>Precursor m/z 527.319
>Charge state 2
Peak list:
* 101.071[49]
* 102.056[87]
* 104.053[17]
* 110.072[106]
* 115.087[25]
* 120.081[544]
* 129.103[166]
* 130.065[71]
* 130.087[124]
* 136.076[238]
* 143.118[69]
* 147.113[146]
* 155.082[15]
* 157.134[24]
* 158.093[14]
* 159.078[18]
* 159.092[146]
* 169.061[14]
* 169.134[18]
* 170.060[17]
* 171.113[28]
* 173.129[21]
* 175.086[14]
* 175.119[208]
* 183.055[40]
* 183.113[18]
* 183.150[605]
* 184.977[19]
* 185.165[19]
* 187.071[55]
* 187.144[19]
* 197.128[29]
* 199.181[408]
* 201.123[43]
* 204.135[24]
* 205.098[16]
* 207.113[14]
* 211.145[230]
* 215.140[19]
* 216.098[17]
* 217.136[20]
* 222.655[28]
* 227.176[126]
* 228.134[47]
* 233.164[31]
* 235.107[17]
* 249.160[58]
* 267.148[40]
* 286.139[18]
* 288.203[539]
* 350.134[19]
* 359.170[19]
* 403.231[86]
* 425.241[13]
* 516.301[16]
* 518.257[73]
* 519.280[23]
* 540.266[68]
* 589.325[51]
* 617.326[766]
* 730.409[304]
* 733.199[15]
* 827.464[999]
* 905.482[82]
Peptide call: LLPIVDDLR - 99%
Modified residues: none
Theoretical neutral mass: 1052.6230 Da
Matched intensity: 62%
Backbone bonds with an ion: 7 of 8
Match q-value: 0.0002
Protein: Dynein heavy chain, putative (Tb08.28L1.260, Q57YY8)
Position in protein: 1462-1470
Protein's organism: Trypanosoma brucei
Observed mass: 1052.623 Da
Marked peaks: 827.464 = y7; 617.326 = y5; 183.150 = int LP-CO; 288.203 = y2; 199.181 = a2; 730.409 = y6; 211.145 = int LP; 175.119 = y1; 227.176 = b2; 403.231 = y3; 518.257 = y4; 540.266 = int PIVDD; 158.093 = y1-NH3; 425.241 = int PIVD

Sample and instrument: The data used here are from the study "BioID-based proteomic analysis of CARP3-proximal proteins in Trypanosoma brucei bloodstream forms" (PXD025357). The sample analysed here came from Trypanosoma brucei. The study asks which proteins lie close to the flagellar tip protein CARP3, which is needed for social motility and tsetse fly salivary gland colonization in Trypanosoma brucei. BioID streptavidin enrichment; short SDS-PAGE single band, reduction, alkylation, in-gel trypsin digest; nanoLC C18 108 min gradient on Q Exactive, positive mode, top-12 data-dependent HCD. Sample conditions: material: cells; time: bloodstream form. Enzyme: trypsin. Instrument for these spectra: Q Exactive. Peaks come from MaxQuant's processed lists, in which most multiply charged fragments are given as 1+.